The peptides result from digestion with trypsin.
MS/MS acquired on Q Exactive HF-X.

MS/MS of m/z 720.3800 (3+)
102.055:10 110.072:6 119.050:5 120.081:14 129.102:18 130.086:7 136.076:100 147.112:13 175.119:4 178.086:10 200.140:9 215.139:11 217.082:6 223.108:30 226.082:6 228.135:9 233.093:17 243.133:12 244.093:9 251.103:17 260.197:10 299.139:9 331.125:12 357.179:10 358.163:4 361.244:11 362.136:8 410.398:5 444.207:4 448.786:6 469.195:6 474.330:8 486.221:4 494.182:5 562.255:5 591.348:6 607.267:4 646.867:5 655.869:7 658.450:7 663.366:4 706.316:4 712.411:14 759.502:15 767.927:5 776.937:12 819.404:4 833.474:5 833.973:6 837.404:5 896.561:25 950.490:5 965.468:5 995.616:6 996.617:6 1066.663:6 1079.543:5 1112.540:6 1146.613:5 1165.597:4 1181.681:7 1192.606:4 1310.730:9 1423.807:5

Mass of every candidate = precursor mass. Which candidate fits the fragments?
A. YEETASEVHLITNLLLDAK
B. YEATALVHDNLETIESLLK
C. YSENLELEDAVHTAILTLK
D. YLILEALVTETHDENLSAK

The answer is C, YSENLELEDAVHTAILTLK.

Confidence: confident, 99%
Annotation: y1 147.112, y2 260.197, y3 361.244, y4 474.330, y6 658.450, y7 759.502, y8 896.561, y8^2+ 448.786, y9 995.616, y10 1066.663, y11 1181.681, y11^2+ 591.348, y12 1310.730, y12^2+ 655.869, y13 1423.807, y13^2+ 712.411, y14^2+ 776.937, y15^2+ 833.474, b2 251.103, b4 494.182, b5 607.267, y1-H2O 129.102, y1-NH3 130.086, y12-H2O^2+ 646.867, y14-H2O^2+ 767.927, b2-H2O 233.093, b3-H2O 362.136, a2 223.108, internal-NL-CO 200.140, internal-LT 215.139, internal-SE 217.082, internal-EN-H2O 226.082, internal-NL 228.135, internal-LE 243.133, internal-EN 244.093, internal-SEN 331.125, internal-ENL 357.179, internal-LED 358.163, internal-SENL 444.207, internal-ENLE 486.221, E immonium 102.055, H immonium 110.072, Y immonium 136.076, y15^2+ iso1 833.973, y9 iso1 996.617